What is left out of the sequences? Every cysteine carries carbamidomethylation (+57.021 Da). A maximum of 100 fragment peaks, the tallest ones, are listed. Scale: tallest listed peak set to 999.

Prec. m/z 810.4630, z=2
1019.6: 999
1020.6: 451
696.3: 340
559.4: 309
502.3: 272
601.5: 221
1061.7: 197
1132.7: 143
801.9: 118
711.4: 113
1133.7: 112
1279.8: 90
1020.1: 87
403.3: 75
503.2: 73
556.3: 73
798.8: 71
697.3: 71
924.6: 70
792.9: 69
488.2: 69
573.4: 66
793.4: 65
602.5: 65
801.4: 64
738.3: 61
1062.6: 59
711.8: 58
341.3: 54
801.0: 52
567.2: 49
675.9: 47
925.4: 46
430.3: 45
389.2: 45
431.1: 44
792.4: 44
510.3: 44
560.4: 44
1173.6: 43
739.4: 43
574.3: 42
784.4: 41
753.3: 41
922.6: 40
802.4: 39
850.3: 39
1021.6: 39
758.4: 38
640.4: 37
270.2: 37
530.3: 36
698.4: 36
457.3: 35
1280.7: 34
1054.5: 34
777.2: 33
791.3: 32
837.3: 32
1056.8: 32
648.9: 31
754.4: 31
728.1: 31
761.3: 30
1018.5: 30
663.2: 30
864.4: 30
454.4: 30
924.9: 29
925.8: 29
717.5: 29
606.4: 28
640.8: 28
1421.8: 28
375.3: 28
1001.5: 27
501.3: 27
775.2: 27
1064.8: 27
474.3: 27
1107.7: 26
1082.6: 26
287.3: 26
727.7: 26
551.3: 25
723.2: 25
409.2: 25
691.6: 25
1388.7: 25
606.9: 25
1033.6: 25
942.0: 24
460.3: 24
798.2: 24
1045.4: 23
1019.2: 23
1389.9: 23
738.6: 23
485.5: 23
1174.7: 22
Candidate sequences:
* VVAAFLPLLHPTEGR	99%
Formula: C76H122N20O19 | Monoisotopic mass: 1618.9195 Da | Explained intensity: 47% | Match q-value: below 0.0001 | Order not shown by the fragments: P11-E13, G14-R15
Peak identities: 270.2 (b(3)), 341.3 (b(4)), 460.3 (a(5)), 559.4 (y(5)), 560.4 (y(5) isotope), 573.4 (a(6)), 601.5 (b(6)), 602.5 (b(6) isotope), 696.3 (y(6)), 697.3 (y(6) isotope), 711.4 (y(13)++), 792.4 (y(7)-NH3), 922.6 (y(8)), 924.6 (b(9)), 1001.5 (y(9)-H2O), 1019.6 (y(9)), 1061.7 (b(10)), 1062.6 (b(10) isotope), 1132.7 (y(10)), 1133.7 (y(10) isotope), 1279.8 (y(11)), 1280.7 (y(11) isotope), 1388.7 (b(13)), 1389.9 (b(13) isotope), 1421.8 (y(13))

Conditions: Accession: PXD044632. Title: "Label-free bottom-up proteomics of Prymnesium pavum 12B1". The sample was sourced from Prymnesium parvum. Conditions of this sample: strain: 12B1; material: lyophilized cell pellet; extract: tryptic peptides (urea/SDS lysate). enzyme=trypsin. How were the spectra acquired? On Orbitrap Fusion, using CID. Low-resolution MS/MS; allow 0.5 m/z on fragment masses.